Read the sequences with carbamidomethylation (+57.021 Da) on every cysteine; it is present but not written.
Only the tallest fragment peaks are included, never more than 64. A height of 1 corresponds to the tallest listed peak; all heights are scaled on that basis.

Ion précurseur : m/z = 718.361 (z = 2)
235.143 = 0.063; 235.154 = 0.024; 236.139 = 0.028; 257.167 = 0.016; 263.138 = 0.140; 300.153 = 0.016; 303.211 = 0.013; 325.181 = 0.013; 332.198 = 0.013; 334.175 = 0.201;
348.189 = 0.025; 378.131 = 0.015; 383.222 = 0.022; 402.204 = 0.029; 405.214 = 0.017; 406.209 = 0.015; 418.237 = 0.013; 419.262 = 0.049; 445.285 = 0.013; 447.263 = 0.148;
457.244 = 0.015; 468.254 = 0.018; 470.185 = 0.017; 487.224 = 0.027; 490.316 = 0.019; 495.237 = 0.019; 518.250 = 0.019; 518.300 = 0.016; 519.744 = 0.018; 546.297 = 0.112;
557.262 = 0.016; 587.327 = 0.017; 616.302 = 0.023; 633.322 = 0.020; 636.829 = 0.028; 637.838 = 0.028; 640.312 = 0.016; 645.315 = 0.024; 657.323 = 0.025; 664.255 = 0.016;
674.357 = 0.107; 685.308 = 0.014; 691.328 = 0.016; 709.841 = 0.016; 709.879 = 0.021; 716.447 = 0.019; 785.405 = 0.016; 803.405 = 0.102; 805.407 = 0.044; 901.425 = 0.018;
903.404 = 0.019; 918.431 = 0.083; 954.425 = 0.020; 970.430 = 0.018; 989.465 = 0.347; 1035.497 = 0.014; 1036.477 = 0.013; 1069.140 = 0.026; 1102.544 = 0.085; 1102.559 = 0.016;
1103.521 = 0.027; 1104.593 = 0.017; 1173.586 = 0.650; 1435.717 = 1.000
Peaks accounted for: 1435.717 (parent) | 1173.586 (y11) | 989.465 (y9) | 334.175 (b3) | 447.263 (b4) | 263.138 (b2) | 546.297 (y5) | 674.357 (y6) | 803.405 (y7) | 1102.544 (y10) | 918.431 (y8) | 235.143 (a2) | 419.262 (a4) | 402.204 (y7²⁺) | 636.829 (y12²⁺) | 657.323 (y6-NH3) | 645.315 (b12²⁺) | 633.322 (b6) | 495.237 (y9²⁺) | 300.153 (int. LAD) | 785.405 (y7-H2O) | 709.841 (parent-NH3²⁺) | 518.300 (b5) | 303.211 (y2) | 418.237 (y3)
Rank 1: YVALADEQGADRK
Chance of being right: 99%
Modified residues: none
Formula: C61H98N18O22

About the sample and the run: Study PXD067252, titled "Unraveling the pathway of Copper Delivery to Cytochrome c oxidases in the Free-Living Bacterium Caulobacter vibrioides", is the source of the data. Sample source (organism): Caulobacter vibrioides NA1000. Conditions of this sample: strain: NA1000; material: whole cells. The protease used was trypsin. Data were collected on timsTOF Pro.